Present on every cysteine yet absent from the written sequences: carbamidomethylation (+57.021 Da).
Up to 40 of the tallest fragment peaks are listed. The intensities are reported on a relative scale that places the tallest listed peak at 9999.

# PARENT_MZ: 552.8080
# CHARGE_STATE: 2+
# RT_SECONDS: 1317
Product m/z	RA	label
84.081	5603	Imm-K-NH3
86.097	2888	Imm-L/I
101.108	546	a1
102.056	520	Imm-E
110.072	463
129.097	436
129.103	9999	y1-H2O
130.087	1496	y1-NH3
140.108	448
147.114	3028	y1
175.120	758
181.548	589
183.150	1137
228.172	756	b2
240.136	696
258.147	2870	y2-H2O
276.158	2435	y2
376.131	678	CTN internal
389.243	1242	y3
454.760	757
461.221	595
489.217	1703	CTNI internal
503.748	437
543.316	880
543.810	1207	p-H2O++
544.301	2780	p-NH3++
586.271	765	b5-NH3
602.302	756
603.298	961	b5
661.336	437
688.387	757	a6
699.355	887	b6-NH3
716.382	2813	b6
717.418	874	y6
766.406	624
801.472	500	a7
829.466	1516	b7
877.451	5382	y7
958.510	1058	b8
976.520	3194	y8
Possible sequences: {"KVCTNIIEK": 0.99}
PTMs: only the fixed ones | Monoisotopic mass: 1103.6009 Da | Source protein: Myoferlin (MYOF, Q9NZM1) | Protein positions: 407-415 | Species: Homo sapiens | Residues whose order the peaks leave open: T4-N5

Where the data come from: Species listed for the study: Escherichia coli and Homo sapiens. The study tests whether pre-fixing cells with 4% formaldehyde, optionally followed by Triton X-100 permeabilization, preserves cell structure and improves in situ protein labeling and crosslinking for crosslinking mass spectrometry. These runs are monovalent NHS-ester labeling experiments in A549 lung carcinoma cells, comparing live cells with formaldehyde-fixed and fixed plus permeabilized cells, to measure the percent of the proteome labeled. Sample conditions: strain: A549; material: cells; treatment: 4% formaldehyde fixation; dose: 1 mM labeling reagent; time: 30 min labeling; medium: Ham's F-12K with 10% FBS. The peptides come from proteins digested with trypsin. The mass spectrometer used was Orbitrap Eclipse, with HCD as the fragmentation method.